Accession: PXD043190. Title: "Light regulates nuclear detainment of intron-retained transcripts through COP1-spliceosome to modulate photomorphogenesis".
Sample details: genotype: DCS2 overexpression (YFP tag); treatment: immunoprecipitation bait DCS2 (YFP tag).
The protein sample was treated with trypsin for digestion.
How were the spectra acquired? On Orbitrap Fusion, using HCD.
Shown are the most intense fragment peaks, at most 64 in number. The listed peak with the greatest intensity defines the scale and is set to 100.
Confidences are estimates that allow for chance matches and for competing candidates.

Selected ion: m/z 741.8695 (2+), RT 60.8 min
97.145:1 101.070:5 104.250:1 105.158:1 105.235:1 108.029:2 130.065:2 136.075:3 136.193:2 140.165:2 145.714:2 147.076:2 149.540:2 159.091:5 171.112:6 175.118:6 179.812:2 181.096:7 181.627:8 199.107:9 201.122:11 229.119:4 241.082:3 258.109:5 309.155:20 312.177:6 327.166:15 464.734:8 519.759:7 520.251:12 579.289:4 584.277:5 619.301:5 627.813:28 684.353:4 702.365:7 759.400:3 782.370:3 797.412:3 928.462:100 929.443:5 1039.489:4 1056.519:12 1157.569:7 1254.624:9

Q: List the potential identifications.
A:
1) DLPTQPENYLHR (99%)

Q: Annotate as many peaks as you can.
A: 101.07 Q immonium | 136.08 Y immonium | 171.11 internal PT-CO | 175.12 y1 | 181.10 internal PT-H2O | 199.11 internal PT | 201.12 a2 | 229.12 b2 | 309.16 internal PTQ-H2O | 312.18 y2 | 327.17 internal PTQ | 464.73 y7 2+ | 519.76 y8-H2O 2+ | 520.25 y8-NH3 2+ | 579.29 y9 2+ | 619.30 y10-NH3 2+ | 627.81 y10 2+ | 684.35 y11 2+ | 702.37 y5 | 928.46 y7 | 1039.49 y8-NH3 | 1056.52 y8 | 1157.57 y9 | 1254.62 y10

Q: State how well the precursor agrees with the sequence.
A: The mass error is -1.2 ppm, as the calculated m/z is 741.8704.

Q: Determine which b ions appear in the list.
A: b2.

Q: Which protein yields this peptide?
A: Eukaryotic initiation factor 4A-1 (EIF4A1, P41376), residues 354 to 365; it is shared, with other genes numbering 7.